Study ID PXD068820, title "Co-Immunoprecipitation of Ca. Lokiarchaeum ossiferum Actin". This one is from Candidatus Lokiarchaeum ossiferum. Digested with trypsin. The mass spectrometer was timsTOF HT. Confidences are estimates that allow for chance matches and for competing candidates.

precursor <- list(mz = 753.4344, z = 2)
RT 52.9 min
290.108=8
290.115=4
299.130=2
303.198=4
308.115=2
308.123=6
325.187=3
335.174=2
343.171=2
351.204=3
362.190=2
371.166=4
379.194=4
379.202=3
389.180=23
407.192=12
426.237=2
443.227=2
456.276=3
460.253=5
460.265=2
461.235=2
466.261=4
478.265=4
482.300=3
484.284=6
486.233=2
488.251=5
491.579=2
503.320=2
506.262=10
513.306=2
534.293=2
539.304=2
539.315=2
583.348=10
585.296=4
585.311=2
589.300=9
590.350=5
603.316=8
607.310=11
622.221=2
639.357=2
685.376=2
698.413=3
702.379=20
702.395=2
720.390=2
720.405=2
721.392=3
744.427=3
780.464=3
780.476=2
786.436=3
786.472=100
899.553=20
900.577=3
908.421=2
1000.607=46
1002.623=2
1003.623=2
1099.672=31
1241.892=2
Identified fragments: 303.198: y3; 503.320: y5; 590.350: y6; 786.472: y8; 899.553: y9; 1000.607: y10; 1099.672: y11; 308.123: b3; 407.192: b4; 506.262: b5; 607.310: b6; 720.390: b7; 290.115: b3-H2O; 389.180: b4-H2O; 488.251: b5-H2O; 589.300: b6-H2O; 702.379: b7-H2O; 379.194: a4; 478.265: a5; 744.427: prec-H2O++; 583.348: int PVSSIV
What it could be:
* GYSVVTIPVSSIVGK | 99%
Precursor error: +2.8 ppm
Bond coverage: 8 of 14
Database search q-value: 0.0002